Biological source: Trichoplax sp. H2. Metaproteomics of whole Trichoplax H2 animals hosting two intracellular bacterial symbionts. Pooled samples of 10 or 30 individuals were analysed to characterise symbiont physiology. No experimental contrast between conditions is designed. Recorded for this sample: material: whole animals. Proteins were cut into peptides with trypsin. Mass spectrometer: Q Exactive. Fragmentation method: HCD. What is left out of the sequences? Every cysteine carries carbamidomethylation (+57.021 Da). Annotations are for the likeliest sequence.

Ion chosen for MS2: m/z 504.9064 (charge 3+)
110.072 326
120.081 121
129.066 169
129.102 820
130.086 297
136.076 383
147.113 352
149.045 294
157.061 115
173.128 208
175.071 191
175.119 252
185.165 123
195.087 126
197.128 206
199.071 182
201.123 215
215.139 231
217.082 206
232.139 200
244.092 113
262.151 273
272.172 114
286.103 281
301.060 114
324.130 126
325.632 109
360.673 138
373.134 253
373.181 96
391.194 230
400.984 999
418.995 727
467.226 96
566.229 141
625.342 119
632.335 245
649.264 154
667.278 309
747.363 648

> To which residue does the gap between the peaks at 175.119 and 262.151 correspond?
Observed 87.032, residue mass 87.032, matched to serine (S).

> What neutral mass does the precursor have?
From (m/z − 1.00728) × 3 we get 1511.697 Da.

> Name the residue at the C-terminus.
It is arginine (R).

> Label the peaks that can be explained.
  175.119 y1 +R
  262.151 y2 +S
  391.194 y3 +E
  632.335 y5 +QL
  747.363 y6 +D
  195.087 b2 +GH
  324.130 b3 +E
  566.229 b6 +AGN
  667.278 b7 +T
  373.181 y3-H2O
  649.264 b7-H2O
  325.632 b7-NH3^2
  110.072 immonium H

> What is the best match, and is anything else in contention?
#1 GHEAGNTVDQLESR (almost certain, 99%)

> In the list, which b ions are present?
b2, b3, b6 and b7.

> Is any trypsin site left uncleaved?
There are none.

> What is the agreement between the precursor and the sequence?
The calculated m/z equals 504.9061; accordingly, the error equals +0.6 ppm.

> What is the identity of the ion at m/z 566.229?
m/z 566.229 is assigned as b6, that is, the first 6 residues (GHEAGN), charge 1+.